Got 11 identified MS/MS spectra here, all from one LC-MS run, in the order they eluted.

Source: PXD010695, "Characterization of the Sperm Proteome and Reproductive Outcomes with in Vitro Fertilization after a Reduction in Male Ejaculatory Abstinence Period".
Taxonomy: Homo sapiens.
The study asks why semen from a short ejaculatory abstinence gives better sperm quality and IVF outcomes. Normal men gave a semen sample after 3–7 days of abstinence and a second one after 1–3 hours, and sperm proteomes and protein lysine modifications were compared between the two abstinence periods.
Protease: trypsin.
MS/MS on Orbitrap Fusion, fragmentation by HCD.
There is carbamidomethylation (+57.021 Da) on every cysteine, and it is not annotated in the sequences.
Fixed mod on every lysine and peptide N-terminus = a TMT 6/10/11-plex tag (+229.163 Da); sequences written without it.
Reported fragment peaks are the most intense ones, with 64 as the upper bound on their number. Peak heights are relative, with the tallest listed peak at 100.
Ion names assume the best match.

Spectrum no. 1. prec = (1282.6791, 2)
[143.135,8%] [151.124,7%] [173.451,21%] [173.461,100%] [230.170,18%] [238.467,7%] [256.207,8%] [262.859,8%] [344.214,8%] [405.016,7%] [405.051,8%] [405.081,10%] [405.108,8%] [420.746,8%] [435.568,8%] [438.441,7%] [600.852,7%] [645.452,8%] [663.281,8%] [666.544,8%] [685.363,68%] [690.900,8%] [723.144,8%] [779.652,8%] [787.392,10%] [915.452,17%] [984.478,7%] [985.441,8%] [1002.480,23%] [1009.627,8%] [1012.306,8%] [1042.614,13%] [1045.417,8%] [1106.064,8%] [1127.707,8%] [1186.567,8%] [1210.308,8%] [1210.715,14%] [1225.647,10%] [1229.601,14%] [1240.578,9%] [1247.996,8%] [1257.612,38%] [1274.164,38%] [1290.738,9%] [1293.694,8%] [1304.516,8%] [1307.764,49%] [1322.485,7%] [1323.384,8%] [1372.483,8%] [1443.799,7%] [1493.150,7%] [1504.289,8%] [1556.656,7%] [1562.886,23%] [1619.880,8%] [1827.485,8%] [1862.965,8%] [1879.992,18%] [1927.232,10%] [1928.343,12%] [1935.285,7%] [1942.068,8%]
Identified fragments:
685.36,y6
1042.61,y7 +K
1210.72,y9 +PA
1307.76,y10 +P
1562.89,y13 +PSA
344.21,b1 +N
787.39,b5
915.45,b6 +Q
1002.48,b7 +S
1186.57,b9 +PS
1257.61,b10 +A
1879.99,b14
1290.74,y10-NH3
984.48,b7-H2O
1240.58,b10-NH3
1862.97,b14-NH3
1229.60,a10
1274.16,parent-NH3++
230.17,tag ion
Best candidate: NTNNNQSPSAPPAKPPSTQR
ID confidence: 90%

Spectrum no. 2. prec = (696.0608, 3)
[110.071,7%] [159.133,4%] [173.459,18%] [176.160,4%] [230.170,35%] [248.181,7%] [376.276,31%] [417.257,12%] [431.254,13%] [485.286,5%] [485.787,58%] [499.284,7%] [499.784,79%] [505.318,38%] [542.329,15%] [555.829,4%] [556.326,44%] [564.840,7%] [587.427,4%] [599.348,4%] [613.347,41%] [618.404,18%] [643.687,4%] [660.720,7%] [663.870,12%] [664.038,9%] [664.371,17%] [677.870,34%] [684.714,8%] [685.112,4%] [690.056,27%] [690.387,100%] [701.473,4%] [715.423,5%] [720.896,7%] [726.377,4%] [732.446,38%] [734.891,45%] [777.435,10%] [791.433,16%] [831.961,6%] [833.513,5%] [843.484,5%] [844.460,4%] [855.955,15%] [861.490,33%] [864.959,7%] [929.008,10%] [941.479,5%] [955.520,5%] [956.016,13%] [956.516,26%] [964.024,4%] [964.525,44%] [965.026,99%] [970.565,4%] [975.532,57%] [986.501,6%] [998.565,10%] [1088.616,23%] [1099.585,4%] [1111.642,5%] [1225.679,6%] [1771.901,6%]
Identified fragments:
376.28,y1 +K
505.32,y2 +E
618.40,y3 +I
732.45,y4 +N
975.53,y6 +NE
1088.62,y7 +L
587.43,b1 +K
701.47,b2 +N
431.25,b3++ +C
998.57,b4 +H
499.78,b4++
1111.64,b5 +L
556.33,b5++
1225.68,b6 +N
613.35,b6++
677.87,b7++ +E
734.89,b8++ +N
791.43,b9++ +I
855.96,b10++ +E
715.42,y4-NH3
843.48,b3-H2O
726.38,b8-NH3++
833.51,a3
970.57,a4
690.06,parent-H2O+++
690.39,parent-NH3+++
110.07,Imm-H
230.17,tag ion
Best candidate: KNCHLNENIEK
ID confidence: 99%

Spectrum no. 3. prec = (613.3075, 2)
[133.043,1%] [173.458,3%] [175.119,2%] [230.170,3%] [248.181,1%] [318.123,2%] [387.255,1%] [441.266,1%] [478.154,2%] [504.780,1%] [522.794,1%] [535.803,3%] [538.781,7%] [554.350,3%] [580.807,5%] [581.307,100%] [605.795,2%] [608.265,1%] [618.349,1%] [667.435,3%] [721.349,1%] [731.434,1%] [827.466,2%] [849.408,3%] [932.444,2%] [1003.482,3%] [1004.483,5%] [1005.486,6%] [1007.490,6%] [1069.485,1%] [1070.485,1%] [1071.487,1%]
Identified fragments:
175.12,y1 +R
608.27,y4 +ICC
721.35,y5 +I
849.41,y6 +Q
618.35,b3 +M(+15.99)QI
731.43,b4 +I
318.12,y2-NH3
478.15,y3-NH3
441.27,b2-CH4SO
554.35,b3-CH4SO
667.44,b4-CH4SO
827.47,b5-CH4SO
581.31,parent-CH4SO++
133.04,Imm-C(cam)
230.17,tag ion
Best candidate: M(+15.99)QIICCR
ID confidence: 90%

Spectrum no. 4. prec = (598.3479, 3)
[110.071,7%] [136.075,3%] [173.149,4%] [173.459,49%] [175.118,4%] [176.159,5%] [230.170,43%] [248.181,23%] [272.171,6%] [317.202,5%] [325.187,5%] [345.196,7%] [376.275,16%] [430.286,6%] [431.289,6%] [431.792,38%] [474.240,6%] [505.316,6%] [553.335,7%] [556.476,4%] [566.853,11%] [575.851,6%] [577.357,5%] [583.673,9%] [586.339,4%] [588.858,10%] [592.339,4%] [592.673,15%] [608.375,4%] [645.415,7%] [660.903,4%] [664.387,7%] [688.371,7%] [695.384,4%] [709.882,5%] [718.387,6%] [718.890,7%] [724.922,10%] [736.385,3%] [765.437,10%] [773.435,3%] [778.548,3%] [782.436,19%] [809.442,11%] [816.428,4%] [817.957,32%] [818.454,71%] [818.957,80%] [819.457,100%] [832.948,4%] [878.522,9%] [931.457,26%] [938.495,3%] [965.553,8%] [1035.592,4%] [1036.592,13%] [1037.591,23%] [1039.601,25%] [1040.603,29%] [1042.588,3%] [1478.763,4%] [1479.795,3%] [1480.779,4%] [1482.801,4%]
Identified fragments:
376.28,y1 +K
505.32,y2 +E
431.79,y3++ +K
553.34,y5++ +QD
724.92,y8++ +ETI
345.20,b1 +D
474.24,b2 +E
688.37,b4 +TI
816.43,b5 +Q
931.46,b6 +D
317.20,a1
592.34,parent-H2O+++
592.67,parent-NH3+++
230.17,tag ion
Best candidate: DETIQDKEK
ID confidence: 99%

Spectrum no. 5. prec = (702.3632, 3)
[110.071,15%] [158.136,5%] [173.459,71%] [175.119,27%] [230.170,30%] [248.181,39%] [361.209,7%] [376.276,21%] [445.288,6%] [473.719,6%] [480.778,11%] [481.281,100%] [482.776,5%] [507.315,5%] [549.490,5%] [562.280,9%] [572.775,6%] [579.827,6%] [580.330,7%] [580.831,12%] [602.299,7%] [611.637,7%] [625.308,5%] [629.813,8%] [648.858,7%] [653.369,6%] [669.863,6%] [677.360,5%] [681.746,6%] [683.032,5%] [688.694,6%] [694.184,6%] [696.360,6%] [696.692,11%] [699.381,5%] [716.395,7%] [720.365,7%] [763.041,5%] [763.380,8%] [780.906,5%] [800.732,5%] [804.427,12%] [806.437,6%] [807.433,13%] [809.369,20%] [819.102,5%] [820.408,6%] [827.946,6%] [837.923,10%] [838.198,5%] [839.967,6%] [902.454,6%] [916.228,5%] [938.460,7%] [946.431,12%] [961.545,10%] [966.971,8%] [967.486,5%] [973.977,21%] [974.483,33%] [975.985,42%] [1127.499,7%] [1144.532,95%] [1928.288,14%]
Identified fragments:
175.12,y1 +R
809.37,y7
946.43,y8 +H
473.72,y8++
1144.53,y10 +PT
572.78,y10++
361.21,b1 +M
961.55,b5
481.28,b5++
580.33,b7++ +PT
648.86,b8++ +H
1127.50,y10-NH3
696.36,parent-H2O+++
696.69,parent-NH3+++
110.07,Imm-H
230.17,tag ion
Best candidate: MAGKDPTHGCGNFVR
ID confidence: 90%

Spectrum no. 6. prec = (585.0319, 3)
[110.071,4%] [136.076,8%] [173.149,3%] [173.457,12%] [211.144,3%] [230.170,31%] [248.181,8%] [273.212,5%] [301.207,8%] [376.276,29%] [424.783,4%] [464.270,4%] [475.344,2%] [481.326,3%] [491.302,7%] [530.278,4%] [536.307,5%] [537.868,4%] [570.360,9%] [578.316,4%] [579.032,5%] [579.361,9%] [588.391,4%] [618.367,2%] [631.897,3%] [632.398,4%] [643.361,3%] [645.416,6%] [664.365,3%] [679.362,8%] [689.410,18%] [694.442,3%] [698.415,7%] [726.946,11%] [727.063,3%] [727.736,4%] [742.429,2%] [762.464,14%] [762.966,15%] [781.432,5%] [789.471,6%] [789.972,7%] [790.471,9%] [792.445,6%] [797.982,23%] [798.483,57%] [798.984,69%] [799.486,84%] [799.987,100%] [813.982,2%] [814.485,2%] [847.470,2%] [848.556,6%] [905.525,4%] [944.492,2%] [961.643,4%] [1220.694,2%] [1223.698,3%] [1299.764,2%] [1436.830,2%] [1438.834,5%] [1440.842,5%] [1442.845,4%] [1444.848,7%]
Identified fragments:
376.28,y1 +K
491.30,y2 +D
848.56,y3 +K
424.78,y3++
961.64,y4 +I
481.33,y4++
537.87,y5++ +L
588.39,y6++ +T
645.42,y7++ +N
726.95,y8++ +Y
301.21,b1 +A
464.27,b2 +Y
578.32,b3 +N
679.36,b4 +T
792.45,b5 +L
905.53,b6 +I
631.90,b7++ +K
689.41,b8++ +D
273.21,a1
579.03,parent-H2O+++
579.36,parent-NH3+++
136.08,Imm-Y
230.17,tag ion
632.40,b7++ M+1
Best candidate: AYNTLIKDK
ID confidence: 99%

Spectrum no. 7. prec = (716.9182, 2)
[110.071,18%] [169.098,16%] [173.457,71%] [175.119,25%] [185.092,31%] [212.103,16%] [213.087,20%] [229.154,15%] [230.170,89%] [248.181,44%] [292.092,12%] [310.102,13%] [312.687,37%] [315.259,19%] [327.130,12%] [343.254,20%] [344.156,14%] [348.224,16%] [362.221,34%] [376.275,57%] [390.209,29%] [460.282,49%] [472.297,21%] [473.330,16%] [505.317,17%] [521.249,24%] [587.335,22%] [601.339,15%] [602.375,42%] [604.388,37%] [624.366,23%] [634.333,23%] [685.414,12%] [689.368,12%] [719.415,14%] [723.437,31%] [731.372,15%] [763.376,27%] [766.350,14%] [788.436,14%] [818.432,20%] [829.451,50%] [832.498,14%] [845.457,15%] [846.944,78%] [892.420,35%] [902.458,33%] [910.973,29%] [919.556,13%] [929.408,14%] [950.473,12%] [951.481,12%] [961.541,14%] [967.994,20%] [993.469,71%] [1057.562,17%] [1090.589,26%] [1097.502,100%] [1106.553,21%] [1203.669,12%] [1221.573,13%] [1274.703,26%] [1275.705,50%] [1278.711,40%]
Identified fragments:
376.28,y1 +K
505.32,y2 +E
604.39,y3 +V
719.42,y4 +D
832.50,y5 +L
961.54,y6 +E
1090.59,y7 +E
343.25,b1 +I
472.30,b2 +E
601.34,b3 +E
829.45,b5 +LD
1057.56,b7 +VE
315.26,a1
230.17,tag ion
Best candidate: IEELDVEK
ID confidence: 99%

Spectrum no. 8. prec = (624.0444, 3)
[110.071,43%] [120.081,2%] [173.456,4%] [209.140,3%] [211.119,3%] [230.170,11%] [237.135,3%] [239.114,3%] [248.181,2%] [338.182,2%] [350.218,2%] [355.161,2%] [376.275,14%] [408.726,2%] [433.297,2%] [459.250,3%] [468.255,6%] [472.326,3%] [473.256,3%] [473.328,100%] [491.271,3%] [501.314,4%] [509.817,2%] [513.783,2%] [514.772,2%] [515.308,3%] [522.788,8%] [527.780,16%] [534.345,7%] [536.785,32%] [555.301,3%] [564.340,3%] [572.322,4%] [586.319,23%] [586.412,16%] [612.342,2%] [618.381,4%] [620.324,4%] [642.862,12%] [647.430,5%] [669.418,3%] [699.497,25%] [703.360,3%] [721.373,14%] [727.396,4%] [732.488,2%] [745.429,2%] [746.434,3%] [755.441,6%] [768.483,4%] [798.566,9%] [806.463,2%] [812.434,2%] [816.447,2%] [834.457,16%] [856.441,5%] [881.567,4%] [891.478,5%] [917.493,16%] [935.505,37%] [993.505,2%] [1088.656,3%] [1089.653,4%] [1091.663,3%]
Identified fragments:
376.28,y1 +K
473.33,y2 +P
586.41,y3 +I
699.50,y4 +L
798.57,y5 +V
473.26,b2 +NE
620.32,b3 +F
721.37,b4 +T
834.46,b5 +I
935.51,b6 +T
536.79,b7++ +H
586.32,b8++ +V
642.86,b9++ +L
755.44,y11-NH3++
703.36,b4-H2O
816.45,b5-H2O
917.49,b6-H2O
527.78,b7-H2O++
806.46,a5
209.14,internal HV-CO
211.12,internal TH-CO
237.14,internal HV
239.11,internal TH
338.18,internal THV
350.22,internal HVL
110.07,Imm-H
120.08,Imm-F
230.17,tag ion
Best candidate: NEFTITHVLIPK
ID confidence: 99%

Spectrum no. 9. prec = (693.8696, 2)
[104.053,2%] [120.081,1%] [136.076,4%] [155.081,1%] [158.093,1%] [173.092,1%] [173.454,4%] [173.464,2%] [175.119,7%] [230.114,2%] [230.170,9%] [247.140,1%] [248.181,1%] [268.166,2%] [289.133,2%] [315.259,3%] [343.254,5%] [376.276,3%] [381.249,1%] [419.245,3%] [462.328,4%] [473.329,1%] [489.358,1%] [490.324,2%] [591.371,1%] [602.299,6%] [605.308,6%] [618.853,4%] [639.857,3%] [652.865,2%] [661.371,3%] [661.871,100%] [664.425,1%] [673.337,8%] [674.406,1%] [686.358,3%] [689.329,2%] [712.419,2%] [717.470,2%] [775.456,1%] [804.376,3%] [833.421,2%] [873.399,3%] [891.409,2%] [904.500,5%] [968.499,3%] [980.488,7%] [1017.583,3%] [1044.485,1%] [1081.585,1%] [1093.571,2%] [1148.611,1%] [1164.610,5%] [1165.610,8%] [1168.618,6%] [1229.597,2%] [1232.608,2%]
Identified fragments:
175.12,y1 +R
419.25,y3 +LM
1044.49,y8
343.25,b1 +L
490.32,b2 +F
591.37,b3 +T
968.50,b6 +TM(+15.99)E
1081.59,b7 +L
158.09,y1-NH3
289.13,y2-NH3
833.42,y7-CH4SO
980.49,y8-CH4SO
674.41,b4-H2O
775.46,b5-CH4SO
904.50,b6-CH4SO
1017.58,b7-CH4SO
315.26,a1
462.33,a2
661.87,parent-CH4SO++
104.05,Imm-M
120.08,Imm-F
230.17,tag ion
Best candidate: LFTTM(+15.99)ELMR
ID confidence: 90%

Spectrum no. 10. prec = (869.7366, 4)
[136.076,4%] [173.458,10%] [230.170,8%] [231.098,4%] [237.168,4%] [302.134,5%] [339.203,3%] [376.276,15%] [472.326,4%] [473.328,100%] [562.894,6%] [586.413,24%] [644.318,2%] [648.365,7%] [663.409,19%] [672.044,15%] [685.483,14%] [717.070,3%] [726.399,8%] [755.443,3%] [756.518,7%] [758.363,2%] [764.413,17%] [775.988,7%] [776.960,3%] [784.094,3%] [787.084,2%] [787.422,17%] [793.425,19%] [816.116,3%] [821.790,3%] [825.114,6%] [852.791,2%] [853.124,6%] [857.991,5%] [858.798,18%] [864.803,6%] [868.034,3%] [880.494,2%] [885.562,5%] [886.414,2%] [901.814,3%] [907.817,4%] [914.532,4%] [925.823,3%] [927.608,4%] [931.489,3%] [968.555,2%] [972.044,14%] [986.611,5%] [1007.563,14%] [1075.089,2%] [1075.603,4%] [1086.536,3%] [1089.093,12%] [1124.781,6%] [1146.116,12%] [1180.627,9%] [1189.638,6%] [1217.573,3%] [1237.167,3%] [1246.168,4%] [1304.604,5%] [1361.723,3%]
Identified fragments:
644.32,y5
758.36,y6 +N
886.41,y7 +Q
1086.54,y9 +SL
1217.57,y10 +M
1304.60,y11 +S
1124.78,b6
562.89,b6++
775.99,b10++
868.03,b12++ +PS
230.17,tag ion
Best candidate: KITPLLPSQNPSPLQVSMSLQNPAWDR
ID confidence: 90%

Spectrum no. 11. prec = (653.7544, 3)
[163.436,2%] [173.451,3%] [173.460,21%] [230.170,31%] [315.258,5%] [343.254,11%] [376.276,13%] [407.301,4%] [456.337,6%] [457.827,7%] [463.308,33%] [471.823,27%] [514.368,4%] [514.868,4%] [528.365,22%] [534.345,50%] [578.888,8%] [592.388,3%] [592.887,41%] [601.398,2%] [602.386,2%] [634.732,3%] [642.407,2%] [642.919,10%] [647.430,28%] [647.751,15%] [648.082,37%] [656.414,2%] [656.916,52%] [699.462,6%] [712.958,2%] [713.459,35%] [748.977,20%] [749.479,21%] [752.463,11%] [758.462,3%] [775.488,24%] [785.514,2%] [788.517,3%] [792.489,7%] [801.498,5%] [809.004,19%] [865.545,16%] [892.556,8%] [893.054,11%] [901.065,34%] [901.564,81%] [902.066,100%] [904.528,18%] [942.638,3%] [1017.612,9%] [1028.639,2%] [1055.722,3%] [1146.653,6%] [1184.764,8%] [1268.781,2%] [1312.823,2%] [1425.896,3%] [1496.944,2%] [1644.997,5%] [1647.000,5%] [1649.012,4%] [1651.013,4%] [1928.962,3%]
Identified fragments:
376.28,y1 +K
463.31,y2 +S
534.35,y3 +A
647.43,y4 +L
775.49,y5 +Q
904.53,y6 +E
1017.61,y7 +L
1146.65,y8 +E
752.46,y9++ +K
809.00,y10++ +L
343.25,b1 +L
456.34,b2 +L
407.30,b3++ +K
942.64,b4 +E
471.82,b4++
1055.72,b5 +L
528.37,b5++
1184.76,b6 +E
592.89,b6++
1312.82,b7 +Q
656.92,b7++
1425.90,b8 +L
713.46,b8++
1496.94,b9 +A
748.98,b9++
792.49,b10++ +S
758.46,y5-NH3
315.26,a1
647.75,parent-H2O+++
648.08,parent-NH3+++
230.17,tag ion
749.48,b9++ M+1
Best candidate: LLKELEQLASK
ID confidence: 99%